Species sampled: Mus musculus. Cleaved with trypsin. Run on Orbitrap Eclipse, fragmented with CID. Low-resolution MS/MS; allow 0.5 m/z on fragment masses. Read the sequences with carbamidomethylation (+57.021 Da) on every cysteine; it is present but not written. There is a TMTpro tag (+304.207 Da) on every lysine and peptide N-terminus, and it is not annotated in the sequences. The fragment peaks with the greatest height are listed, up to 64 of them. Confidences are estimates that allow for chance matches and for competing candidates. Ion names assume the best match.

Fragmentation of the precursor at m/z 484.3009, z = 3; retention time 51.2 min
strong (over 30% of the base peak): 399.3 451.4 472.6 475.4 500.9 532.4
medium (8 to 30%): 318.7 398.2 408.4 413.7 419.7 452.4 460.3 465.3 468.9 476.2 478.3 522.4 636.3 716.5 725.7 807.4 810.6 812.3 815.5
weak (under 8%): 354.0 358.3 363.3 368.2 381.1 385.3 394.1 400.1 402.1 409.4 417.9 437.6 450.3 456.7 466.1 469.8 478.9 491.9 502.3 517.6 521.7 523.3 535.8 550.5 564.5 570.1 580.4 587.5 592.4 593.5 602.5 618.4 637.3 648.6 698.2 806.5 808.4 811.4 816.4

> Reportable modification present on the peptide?
The answer is no.

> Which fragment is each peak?
- 451.4: y1
- 522.4: y2
- 636.3: y3
- 318.7: y3++
- 460.3: y6++
- 532.4: b2
- 716.5: b4
- 815.5: b5
- 408.4: b5++
- 465.3: b6++
- 500.9: b7++
- 399.3: b5-H2O++
- 452.4: y1 M+1
- 523.3: y2 M+1
- 637.3: y3 M+1
- 816.4: b5 M+1

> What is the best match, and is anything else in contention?
NIPSVNAK (0.99)

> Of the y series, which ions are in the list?
y1, y2, y3 and y6.

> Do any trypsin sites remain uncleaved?
None present.

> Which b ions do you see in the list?
b2, b4, b5, b6 and b7.

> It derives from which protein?
Large ribosomal subunit protein uL30m (Mrpl30, Q9D7N6), residues 102 to 109.